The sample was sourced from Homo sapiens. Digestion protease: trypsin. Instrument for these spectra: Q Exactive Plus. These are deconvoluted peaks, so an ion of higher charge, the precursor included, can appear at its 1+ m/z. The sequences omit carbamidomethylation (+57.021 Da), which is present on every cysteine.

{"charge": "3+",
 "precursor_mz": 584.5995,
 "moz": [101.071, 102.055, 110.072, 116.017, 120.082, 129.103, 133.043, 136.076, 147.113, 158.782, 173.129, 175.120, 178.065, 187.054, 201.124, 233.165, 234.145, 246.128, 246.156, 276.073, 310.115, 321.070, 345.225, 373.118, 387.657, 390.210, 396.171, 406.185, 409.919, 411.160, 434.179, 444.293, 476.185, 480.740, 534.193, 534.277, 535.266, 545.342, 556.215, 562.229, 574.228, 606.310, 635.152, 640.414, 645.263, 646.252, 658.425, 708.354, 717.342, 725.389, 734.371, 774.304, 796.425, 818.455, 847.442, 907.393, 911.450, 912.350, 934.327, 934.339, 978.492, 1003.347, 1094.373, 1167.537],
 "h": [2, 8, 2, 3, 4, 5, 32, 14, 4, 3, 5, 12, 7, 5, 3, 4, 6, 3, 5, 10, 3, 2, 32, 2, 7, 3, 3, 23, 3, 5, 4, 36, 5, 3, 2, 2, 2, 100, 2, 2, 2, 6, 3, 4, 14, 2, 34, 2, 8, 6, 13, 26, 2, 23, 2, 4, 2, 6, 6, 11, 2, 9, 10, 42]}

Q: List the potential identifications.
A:
  GDHTYAECCLTVVAR, high, 99%

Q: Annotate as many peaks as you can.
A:
102.055 → immonium E
110.072 → immonium H
133.043 → immonium C(cam)
136.076 → immonium Y
173.129 → TV-CO internal
175.120 → y1
201.124 → TV internal
246.156 → y2
310.115 → b3
321.070 → CC internal
345.225 → y3
387.657 → b7^2
411.160 → b4
444.293 → y4
480.740 → y8-H2O^2
545.342 → y5
556.215 → b5-H2O
574.228 → b5
640.414 → y6-H2O
645.263 → b6
658.425 → y6
774.304 → b7
818.455 → y7
934.339 → b8
978.492 → y8
1094.373 → b9

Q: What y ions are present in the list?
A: y1, y2, y3, y4, y5, y6, y7 and y8.

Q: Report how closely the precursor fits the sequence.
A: By calculation the m/z is 584.5995, which means an error of 0.0 ppm.